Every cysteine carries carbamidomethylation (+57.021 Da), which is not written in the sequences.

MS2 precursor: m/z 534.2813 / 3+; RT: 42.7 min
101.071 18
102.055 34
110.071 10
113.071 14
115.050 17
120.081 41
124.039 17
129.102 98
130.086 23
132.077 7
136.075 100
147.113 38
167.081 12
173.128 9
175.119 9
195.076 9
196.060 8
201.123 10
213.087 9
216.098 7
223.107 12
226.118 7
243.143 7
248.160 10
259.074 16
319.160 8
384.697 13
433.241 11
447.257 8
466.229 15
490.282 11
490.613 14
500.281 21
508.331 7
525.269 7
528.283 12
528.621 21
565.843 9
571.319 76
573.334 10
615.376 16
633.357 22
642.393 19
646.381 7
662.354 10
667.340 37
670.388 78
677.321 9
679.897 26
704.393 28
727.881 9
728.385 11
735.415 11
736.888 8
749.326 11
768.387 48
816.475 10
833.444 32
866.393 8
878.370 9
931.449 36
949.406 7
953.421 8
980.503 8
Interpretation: RTLEAVYTGYKGDK, probability 0.99
Chemical formula: C71H113N19O23; Calculated monoisotopic mass: 1599.8257 Da; Error: -2.2 ppm; Backbone bonds with an ion: 8 of 13
Fragment ions: {"102.055": "immonium E", "129.102": "y1-18", "130.086": "y1-17", "136.075": "immonium Y", "147.113": "y1", "319.160": "y3", "384.697": "y7^2+", "447.257": "y4", "466.229": "y8^2+", "500.281": "b4", "528.283": "precursor-18^3+", "528.621": "precursor-18^3+ isotope", "571.319": "b5", "642.393": "a6", "667.340": "y6", "670.388": "b6", "768.387": "y7", "833.444": "b7", "931.449": "y8"}
Probable co-eluting peptide: EM[+15.9949]TNKFEAVTNATK (3+), giving y2 248.160, y4 433.241, y6 633.357, y7 704.393, y9 980.503

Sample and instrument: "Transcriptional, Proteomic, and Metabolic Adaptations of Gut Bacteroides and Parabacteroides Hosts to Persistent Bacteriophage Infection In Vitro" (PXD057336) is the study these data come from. Protein cleavage by trypsin. Fragment spectra were generated by HCD and measured on Orbitrap Exploris 480.